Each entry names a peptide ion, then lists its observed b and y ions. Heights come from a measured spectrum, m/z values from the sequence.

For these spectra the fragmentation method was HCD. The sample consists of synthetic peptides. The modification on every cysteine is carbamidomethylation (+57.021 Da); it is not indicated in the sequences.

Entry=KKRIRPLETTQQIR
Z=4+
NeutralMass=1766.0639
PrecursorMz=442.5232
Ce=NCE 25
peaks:
129.102 = 10 "b2++"
175.119 = 15 "y1+"
272.664 = 5 "y4++"
288.203 = 31 "y2+"
323.188 = 6 "y5++"
341.226 = 7 "b8+++"
374.908 = 18 "b9+++"
408.591 = 22 "b10+++"
416.262 = 100 "y3+"
446.814 = 3 "b7++"
451.277 = 19 "b11+++"
493.963 = 6 "b12+++"
511.335 = 16 "b8++"
544.320 = 51 "y4+"
561.859 = 46 "b9++"
612.383 = 55 "b10++"
645.368 = 6 "y5+"
676.412 = 24 "b11++"
740.441 = 5 "b12++"

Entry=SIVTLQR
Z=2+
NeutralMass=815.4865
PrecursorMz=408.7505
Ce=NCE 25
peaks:
175.119 = 7 "y1+"
201.123 = 41 "b2+"
300.192 = 4 "b3+"
303.178 = 4 "y2+"
308.692 = 5 "y5++"
365.235 = 1 "y6++"
401.239 = 1 "b4+"
416.262 = 14 "y3+"
517.309 = 48 "y4+"
616.378 = 100 "y5+"
729.462 = 1 "y6+"

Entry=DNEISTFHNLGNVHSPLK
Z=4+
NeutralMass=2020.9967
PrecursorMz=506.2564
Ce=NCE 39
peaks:
147.113 = 100 "y1+"
230.077 = 47 "b2+"
260.197 = 37 "y2+"
322.191 = 11 "y9+++"
357.250 = 50 "y3+"
359.120 = 11 "b3+"
405.891 = 8 "y11+++"
444.282 = 50 "y4+"
517.607 = 15 "y14+++"
581.341 = 18 "y5+"
608.333 = 31 "y11++"
681.867 = 10 "y12++"
775.907 = 12 "y14++"
851.473 = 21 "y8+"
964.557 = 12 "y9+"
1078.600 = 23 "y10+"

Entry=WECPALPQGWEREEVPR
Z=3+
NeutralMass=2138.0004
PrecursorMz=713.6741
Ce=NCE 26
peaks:
175.119 = 1 "y1+"
272.172 = 1 "y2+"
316.129 = 19 "b2+"
371.240 = 2 "y3+"
393.217 = 1 "y6++"
476.160 = 18 "b3+"
500.283 = 1 "y4+"
579.289 = 1 "y9++"
643.318 = 1 "y10++"
691.844 = 32 "y11++"
748.386 = 5 "y12++"
757.334 = 3 "b6+"
783.905 = 7 "y13++"
832.431 = 100 "y14++"
912.446 = 52 "y15++"
976.968 = 11 "y16++"
982.445 = 1 "b8+"